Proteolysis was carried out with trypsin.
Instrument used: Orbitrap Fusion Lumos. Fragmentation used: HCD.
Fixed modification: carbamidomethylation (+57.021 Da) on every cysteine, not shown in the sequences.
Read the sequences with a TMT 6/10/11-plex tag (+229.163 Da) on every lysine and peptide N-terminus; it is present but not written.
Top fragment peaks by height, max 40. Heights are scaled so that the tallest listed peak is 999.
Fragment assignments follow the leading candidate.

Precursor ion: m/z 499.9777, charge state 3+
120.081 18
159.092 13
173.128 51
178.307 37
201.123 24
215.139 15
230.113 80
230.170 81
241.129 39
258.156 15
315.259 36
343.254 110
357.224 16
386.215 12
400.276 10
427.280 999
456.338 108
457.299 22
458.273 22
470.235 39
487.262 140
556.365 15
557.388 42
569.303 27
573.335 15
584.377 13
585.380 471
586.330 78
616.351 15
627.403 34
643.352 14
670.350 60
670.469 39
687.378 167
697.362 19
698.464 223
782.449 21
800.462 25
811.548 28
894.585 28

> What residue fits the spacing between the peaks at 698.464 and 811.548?
The spacing of 113.084 matches leucine or isoleucine (L/I), whose residue mass is 113.084.

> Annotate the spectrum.
585.380 is b3; 698.464 is b4; 687.378 is y6; 487.262 is y4; 343.254 is b1; 456.338 is b2; 230.170 is whole tag; 230.113 is y2; 586.330 is y5; 670.350 is y6-NH3; 173.128 is internal-TV-CO; 557.388 is a3; 470.235 is y4-NH3; 670.469 is a4; 315.259 is a1; 811.548 is b5; 894.585 is b6-H2O; 569.303 is y5-NH3; 800.462 is y7; 201.123 is internal-TV; 458.273 is internal-TVTR; 782.449 is y7-H2O; 357.224 is internal-VTR; 215.139 is internal-LT; 258.156 is internal-TR; 386.215 is y3

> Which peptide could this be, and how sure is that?
1. ILELLTVTRPN	confident, 99%

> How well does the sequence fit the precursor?
From the calculated m/z, 499.9782, an error of -1.1 ppm follows.

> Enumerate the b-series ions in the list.
b1, b2, b3, b4 and b5.

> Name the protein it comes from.
Peroxisomal acyl-coenzyme A oxidase 1 (Acox1, Q9R0H0), residues 592 to 602 (other genes whose proteins hold it: 1).